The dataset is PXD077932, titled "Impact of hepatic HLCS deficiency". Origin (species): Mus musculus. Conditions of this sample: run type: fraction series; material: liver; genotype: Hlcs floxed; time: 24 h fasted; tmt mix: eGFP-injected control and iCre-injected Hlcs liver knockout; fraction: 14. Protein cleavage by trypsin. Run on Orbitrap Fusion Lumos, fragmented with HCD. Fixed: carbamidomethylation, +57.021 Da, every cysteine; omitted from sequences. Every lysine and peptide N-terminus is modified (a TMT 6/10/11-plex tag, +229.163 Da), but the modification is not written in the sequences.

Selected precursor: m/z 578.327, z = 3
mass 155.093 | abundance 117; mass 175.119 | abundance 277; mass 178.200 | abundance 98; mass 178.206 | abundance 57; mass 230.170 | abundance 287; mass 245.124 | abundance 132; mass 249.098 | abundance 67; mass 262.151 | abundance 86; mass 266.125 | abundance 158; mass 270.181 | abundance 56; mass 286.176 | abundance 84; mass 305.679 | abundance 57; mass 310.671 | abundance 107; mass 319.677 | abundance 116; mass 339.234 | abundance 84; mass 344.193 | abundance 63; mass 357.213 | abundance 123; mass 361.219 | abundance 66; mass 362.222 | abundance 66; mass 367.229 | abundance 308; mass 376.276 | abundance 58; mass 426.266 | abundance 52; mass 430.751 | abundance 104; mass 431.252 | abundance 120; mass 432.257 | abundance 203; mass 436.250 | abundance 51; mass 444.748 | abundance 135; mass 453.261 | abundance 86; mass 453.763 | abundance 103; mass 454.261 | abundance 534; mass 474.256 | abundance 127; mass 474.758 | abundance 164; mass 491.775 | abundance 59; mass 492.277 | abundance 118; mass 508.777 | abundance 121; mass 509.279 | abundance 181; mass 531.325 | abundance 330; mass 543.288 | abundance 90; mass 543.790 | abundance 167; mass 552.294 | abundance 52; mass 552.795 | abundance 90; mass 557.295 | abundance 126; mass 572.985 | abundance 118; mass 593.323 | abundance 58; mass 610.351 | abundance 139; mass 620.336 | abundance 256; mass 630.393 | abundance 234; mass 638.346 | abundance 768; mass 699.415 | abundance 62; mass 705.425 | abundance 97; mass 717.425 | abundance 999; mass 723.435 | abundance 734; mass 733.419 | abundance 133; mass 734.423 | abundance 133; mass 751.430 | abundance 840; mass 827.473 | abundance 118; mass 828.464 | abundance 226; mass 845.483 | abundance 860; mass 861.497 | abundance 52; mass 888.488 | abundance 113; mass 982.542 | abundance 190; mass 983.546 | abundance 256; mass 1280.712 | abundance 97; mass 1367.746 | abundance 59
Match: HSPSIHQSVVAVSR
ID confidence: 99%
Mods: only the fixed ones | Elemental formula: C72[13C]4H126N23[15N]O22 | Bonds covered: 12 of 13 | Protein: Glycogen debranching enzyme (Agl, F8VPN4) | Residues: 735-748 | Taxon: Mus musculus | Neutral mass: 1731.959 Da
Fragment ions: 175.119 (y1); 262.151 (y2); 361.219 (y3); 432.257 (y4); 531.325 (y5); 630.393 (y6); 717.425 (y7); 845.483 (y8); 982.542 (y9); 491.775 (y9++); 367.229 (b1); 454.261 (b2); 638.346 (b4); 319.677 (b4++); 751.430 (b5); 888.488 (b6); 444.748 (b6++); 508.777 (b7++); 552.294 (b8++); 245.124 (y2-NH3); 344.193 (y3-NH3); 699.415 (y7-H2O); 827.473 (y8-H2O); 828.464 (y8-NH3); 436.250 (b2-H2O); 620.336 (b4-H2O); 310.671 (b4-H2O++); 733.419 (b5-H2O); 543.288 (b8-H2O++); 339.234 (a1); 426.266 (a2); 610.351 (a4); 723.435 (a5); 266.125 (internal HQ); 270.181 (internal VVA); 286.176 (internal SVV); 357.213 (internal SVVA); 230.170 (tag ion)